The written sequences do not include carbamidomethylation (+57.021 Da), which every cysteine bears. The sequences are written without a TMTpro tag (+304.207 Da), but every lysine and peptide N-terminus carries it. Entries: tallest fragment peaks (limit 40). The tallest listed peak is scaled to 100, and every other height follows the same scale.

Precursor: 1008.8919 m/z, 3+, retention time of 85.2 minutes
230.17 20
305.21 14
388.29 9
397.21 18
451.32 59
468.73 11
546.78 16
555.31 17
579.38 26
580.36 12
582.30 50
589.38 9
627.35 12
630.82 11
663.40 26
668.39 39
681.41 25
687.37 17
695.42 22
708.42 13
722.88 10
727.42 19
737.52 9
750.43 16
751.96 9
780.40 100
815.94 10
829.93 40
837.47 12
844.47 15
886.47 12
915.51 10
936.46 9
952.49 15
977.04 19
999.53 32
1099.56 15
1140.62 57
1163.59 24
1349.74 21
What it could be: {"QGHHGDVGAPIADVILPGAAYTEK": "90%"}
PTMs: only the fixed ones
Monoisotopic mass: 3023.6326 Da
Mass error: +7.0 ppm
Intensity explained: 62%
Backbone bonds with an ion: 16 of 23
From protein: NADH-ubiquinone oxidoreductase 75 kDa subunit, mitochondrial (NDUFS1, P28331)
Location: 569-592
Protein's organism: Homo sapiens
Neutral mass: 3023.654 Da
Stretches of unproven order: Q1-H3, H4-D6, V7-G8, P17-A19
Matched peaks: {"305.21": "cleaved tag", "397.21": "internal PIAD", "451.32": "y1", "468.73": "b6(2+)", "546.78": "b8(2+)", "580.36": "y2", "582.30": "b9(2+)", "627.35": "b3", "630.82": "b10(2+)", "663.40": "y3-18", "681.41": "y3", "687.37": "b11(2+)", "722.88": "b12(2+)", "780.40": "b13(2+)", "829.93": "b14(2+)", "844.47": "y4", "886.47": "b15(2+)", "915.51": "y5", "936.46": "b6", "1140.62": "y8", "1163.59": "b9"}

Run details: Protease used: trypsin. Acquired with HCD fragmentation.